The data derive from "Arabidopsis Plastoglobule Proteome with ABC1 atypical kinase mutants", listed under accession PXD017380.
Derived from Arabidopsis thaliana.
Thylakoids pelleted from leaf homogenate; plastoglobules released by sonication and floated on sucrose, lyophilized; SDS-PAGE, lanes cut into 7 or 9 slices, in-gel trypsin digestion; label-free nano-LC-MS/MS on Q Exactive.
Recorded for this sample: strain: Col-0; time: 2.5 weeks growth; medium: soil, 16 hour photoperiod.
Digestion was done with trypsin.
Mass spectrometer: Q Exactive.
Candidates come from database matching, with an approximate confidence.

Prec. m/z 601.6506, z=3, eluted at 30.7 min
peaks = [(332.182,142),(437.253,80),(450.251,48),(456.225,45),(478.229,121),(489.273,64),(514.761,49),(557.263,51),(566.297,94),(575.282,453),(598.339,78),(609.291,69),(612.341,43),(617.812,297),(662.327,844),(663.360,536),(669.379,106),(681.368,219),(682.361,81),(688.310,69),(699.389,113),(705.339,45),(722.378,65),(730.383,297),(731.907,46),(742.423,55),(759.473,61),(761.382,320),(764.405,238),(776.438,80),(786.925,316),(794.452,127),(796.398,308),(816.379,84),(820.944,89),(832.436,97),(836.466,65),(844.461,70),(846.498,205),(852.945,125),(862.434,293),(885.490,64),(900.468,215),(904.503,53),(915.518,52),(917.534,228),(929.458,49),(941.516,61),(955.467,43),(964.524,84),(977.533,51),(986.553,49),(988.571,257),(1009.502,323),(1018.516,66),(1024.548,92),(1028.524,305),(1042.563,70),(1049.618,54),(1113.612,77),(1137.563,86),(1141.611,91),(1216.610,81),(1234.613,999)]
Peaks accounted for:
  478.229 y4
  575.282 y5 +P
  761.382 y7 +VS
  862.434 y8 +T
  1009.502 y9 +F
  1137.563 y10 +Q
  1234.613 y11 +P
  617.812 y11^2+
  730.383 y13^2+ +PK
  786.925 y14^2+ +L
  794.452 b7
  941.516 b8 +F
  1042.563 b9 +T
  663.360 b12^2+ +VSP
  557.263 y5-H2O
  1216.610 y11-H2O
  609.291 y11-NH3^2+
  776.438 b7-H2O
  1024.548 b9-H2O
  598.339 internal PKPQF
  699.389 internal PKPQFT
Best match: TELPKPQFTVSPSTDR (prob. 0.99)
Mods: none; Theoretical neutral mass: 1801.9210 Da; Precursor mass error: +5.0 ppm; Cleavages seen: 9 of 15; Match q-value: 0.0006; Neutral mass: 1801.930 Da; Stretches of unproven order: T1-E2, P4-K5, V10-S11, S13-R16